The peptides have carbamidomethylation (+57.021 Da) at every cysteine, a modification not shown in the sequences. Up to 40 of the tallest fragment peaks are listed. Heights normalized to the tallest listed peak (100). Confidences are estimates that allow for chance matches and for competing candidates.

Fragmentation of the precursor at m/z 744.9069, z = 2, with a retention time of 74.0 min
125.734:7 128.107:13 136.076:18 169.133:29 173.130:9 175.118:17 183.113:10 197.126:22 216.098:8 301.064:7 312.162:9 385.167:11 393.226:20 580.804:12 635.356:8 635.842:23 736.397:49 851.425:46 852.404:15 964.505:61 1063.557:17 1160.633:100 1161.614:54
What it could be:
  ISQPVIDTLEFAR, firm, 99%
Elemental formula: C67H109N17O21
Mass error: +0.6 ppm
Intensity explained: 74%
Taxon: Streptococcus pneumoniae
Residues whose order the peaks leave open: I1-Q3, L9-E10, F11-A12
Assigned peaks: int. PV-CO 169.133; a2 173.130; y1 175.118; b2-H2O 183.113; int. PV 197.126; int. SQ 216.098; y3 393.226; y5 635.356; y11-H2O 2+ 635.842; y6 736.397; y7 851.425; y8 964.505; y9 1063.557; y10 1160.633

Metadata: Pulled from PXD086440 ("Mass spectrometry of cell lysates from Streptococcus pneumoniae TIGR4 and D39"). The study covers Streptococcus pneumoniae TIGR4 and Streptococcus pneumoniae D39. Filtered lysates separated on Superdex 75 SEC; fractions 4-5 concentrated (10 kDa cutoff), run on 12% SDS-PAGE, Coomassie-stained bands excised and trypsin-digested; LC-MS/MS on Q Exactive HF. Recorded for this sample: strain: TIGR4; genotype: wild type; material: cell lysate; extract: size-exclusion fractions 4-5, >10 kDa, SDS-PAGE band. Proteins were proteolysed with trypsin. Acquisition was done on Q Exactive HF.